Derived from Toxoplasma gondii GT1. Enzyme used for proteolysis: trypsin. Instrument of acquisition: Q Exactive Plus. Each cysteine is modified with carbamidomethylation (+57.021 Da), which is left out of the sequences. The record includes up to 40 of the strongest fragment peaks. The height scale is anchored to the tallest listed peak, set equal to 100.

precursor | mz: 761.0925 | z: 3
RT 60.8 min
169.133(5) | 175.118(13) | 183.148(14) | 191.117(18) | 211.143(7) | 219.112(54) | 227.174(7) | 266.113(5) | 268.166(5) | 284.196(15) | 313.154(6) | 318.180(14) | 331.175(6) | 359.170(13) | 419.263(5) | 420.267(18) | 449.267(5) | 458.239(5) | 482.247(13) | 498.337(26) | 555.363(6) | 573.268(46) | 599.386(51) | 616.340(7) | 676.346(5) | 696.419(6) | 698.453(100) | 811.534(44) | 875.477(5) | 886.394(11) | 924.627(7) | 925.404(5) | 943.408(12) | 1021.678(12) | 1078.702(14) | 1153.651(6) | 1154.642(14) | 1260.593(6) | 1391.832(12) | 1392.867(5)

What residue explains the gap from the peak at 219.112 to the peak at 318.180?
Between the peaks lies a gap of 99.068, matching valine (V), for which the residue mass is 99.068.

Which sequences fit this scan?
FAVPGGFVDPTDGPLIVTPILR
Estimated probability: 99%

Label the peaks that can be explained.
175.12 (y1), 183.15 (int PL-CO), 191.12 (a2), 211.14 (int PL), 219.11 (b2), 227.17 (int LI), 268.17 (int AVP), 318.18 (b3), 359.17 (int PGGF), 458.24 (int PGGFV), 498.34 (y4), 573.27 (int PGGFVD), 599.39 (y5), 676.35 (b7), 696.42 (y13^2), 698.45 (y6), 811.53 (y7), 924.63 (y8), 1021.68 (y9), 1078.70 (y10), 1260.59 (b13), 1391.83 (y13)

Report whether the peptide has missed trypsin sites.
None.

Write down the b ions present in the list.
b2, b3, b7 and b13.

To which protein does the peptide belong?
Nudix-type motif 9 isoform a family protein (TGGT1_247220, S7V1E9), residues 367 to 388.

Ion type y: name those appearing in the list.
y1, y4, y5, y6, y7, y8, y9, y10 and y13.